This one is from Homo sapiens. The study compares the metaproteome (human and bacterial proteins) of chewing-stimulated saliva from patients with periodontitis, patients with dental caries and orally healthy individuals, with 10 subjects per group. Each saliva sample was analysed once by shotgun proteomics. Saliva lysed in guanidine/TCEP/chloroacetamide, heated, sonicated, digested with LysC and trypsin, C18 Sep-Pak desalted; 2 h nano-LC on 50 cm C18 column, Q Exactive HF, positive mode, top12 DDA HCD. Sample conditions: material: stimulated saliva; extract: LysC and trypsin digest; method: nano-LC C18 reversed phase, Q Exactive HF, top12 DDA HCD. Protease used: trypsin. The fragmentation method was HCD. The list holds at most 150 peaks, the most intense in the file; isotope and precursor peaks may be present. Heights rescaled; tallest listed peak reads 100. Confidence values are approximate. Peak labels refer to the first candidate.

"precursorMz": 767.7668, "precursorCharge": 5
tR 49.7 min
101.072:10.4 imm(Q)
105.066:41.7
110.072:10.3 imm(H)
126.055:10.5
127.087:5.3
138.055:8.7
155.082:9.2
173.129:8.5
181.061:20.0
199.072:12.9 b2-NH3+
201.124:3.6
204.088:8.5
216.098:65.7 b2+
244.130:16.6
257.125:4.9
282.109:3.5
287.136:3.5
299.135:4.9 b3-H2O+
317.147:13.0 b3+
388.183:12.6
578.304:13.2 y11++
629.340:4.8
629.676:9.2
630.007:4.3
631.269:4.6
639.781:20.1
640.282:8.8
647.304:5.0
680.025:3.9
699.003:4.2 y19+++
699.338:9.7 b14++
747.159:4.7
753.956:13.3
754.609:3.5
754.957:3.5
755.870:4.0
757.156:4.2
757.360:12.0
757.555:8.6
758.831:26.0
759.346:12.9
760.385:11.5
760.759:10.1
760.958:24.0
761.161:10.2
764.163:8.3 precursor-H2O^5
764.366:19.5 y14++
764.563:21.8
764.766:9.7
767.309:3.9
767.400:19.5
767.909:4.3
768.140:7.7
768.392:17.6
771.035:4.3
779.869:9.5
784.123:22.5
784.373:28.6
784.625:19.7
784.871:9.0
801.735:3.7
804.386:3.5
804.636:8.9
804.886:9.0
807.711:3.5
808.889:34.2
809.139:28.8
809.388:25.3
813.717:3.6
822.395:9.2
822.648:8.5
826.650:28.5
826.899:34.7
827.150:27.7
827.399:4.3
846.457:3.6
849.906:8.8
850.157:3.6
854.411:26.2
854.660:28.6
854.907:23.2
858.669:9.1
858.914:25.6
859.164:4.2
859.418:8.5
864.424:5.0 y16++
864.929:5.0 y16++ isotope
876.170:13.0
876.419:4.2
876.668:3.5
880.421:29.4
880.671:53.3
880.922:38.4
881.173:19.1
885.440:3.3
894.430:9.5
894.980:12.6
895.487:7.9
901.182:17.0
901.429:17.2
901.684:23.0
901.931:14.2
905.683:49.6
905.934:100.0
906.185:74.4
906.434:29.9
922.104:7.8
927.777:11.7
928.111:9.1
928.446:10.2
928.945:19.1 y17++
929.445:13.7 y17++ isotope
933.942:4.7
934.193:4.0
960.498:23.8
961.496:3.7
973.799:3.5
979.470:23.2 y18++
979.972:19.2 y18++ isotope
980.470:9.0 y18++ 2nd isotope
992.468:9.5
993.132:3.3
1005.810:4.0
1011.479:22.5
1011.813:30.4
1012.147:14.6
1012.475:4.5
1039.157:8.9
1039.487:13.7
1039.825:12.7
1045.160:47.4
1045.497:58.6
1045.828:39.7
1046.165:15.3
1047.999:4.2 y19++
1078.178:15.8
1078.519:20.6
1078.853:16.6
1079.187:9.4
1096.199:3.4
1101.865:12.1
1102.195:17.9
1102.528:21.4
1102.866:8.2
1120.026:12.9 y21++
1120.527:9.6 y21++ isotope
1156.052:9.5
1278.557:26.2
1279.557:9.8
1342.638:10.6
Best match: SQTSQ[+0.9840]AVTGGHTQIQAGSHTETVEQDRSQTVSHGGAR
Assignment confidence: tentative, 50%
Other possibilities: SQTSQAVTGGHTQ[+0.9840]IQAGSHTETVEQDRSQTVSHGGAR (speculative, 30%); SQTSQAVTGGHTQIQ[+0.9840]AGSHTETVEQDRSQTVSHGGAR (speculative, 5%); something unlisted (speculative, 15%)
The peaks do not settle the modification site.
Source protein: Cornulin (CRNN, Q9UBG3); Protein positions: 336-372